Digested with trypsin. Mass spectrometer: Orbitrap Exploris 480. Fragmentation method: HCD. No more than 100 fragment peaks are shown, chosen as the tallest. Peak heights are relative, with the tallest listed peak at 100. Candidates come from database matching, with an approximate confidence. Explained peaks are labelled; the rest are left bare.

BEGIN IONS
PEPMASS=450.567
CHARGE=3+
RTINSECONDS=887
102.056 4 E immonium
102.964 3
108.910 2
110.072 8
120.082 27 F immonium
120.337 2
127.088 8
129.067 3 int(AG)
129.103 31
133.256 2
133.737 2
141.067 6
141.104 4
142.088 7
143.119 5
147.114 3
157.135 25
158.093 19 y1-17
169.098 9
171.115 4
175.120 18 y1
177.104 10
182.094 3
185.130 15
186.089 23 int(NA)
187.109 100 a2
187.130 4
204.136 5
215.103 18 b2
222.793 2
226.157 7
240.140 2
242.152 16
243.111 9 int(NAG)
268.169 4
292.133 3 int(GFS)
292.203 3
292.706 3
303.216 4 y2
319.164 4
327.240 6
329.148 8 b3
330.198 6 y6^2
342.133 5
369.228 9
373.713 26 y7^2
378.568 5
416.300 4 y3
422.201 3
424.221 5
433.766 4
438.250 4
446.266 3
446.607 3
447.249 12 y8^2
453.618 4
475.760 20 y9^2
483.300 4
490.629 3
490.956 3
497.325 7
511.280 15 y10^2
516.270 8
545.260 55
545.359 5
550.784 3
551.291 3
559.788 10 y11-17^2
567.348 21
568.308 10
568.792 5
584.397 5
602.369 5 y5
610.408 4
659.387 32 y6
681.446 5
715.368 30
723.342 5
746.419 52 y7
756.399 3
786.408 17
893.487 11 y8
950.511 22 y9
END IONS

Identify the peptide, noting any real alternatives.
DVNAGFSGGEIKR - 99%
Probably co-isolated: LAGLPEDGK (2+, m/z 450.25): 147.114 -> y1; 185.130 -> b2; 204.136 -> y2; 242.152 -> b3; 319.164 -> y3; 545.260 -> y5; 715.368 -> y7; 786.408 -> y8